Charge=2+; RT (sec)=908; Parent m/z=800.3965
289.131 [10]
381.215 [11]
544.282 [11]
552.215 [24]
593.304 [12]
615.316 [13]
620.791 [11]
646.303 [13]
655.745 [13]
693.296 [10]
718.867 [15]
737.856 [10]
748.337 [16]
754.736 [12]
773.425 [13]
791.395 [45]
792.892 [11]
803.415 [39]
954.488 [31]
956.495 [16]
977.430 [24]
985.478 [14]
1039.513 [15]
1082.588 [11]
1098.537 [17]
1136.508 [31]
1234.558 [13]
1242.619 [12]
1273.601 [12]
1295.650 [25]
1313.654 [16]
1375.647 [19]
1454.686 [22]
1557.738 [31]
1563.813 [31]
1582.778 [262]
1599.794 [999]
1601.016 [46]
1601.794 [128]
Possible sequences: {"(cam)-QTAC(cam)KPEIAYAYK": 0.40}
Measured neutral mass: 1598.778 Da
Annotation: 381.215 is y3; 544.282 is y4; 615.316 is y5; 646.303 is b5; 791.395 is precursor-H2O^2+; 954.488 is y8; 985.478 is b8; 1082.588 is y9; 1242.619 is y10; 1273.601 is b11-NH3; 1295.650 is y11-H2O; 1313.654 is y11; 1599.794 is precursor

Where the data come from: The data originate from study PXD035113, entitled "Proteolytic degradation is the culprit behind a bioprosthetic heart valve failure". The sample under study is from Homo sapiens. Digestion of the proteins employed trypsin. What were the spectra measured on? maXis.